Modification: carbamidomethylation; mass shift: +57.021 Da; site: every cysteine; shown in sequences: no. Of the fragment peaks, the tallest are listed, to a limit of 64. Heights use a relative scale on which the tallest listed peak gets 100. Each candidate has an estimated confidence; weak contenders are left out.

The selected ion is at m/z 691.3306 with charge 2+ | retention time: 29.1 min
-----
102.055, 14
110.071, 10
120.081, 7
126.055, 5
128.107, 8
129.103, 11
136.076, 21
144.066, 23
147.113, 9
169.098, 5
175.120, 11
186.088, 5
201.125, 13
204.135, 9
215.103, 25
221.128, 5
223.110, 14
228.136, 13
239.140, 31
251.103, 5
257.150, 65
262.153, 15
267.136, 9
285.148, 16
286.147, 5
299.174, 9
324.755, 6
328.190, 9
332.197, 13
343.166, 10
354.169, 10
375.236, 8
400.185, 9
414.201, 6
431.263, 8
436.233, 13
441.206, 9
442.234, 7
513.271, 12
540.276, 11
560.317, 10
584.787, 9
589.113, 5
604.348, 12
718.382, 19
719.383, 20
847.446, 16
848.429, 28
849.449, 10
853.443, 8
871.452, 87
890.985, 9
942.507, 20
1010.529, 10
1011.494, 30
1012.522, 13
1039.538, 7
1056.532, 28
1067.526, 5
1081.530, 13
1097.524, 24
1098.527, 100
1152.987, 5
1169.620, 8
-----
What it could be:
  [Acetyl]-EISYENTQISR (0.99)
Molecular formula: C58H92N16O23 | Precursor mass error: -4.0 ppm | Matched intensity: 25% | Protein: UDP-glucose:glycoprotein glucosyltransferase 1 (UGGT1, Q9NYU2) | Organism: Homo sapiens
Labelled peaks: 257.150: a_2; 1097.524: y_9; 144.066: a_1; 136.076: immonium Y; 718.382: y_6; 285.148: b_2; 262.153: y_2; 102.055: immonium E; 604.348: y_5; 175.120: y_1; 354.169: b_3-H2O; 267.136: b_2-H2O; 375.236: y_3

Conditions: Sample organism: Homo sapiens. Proteins were digested with trypsin. Fragmentation was carried out by HCD.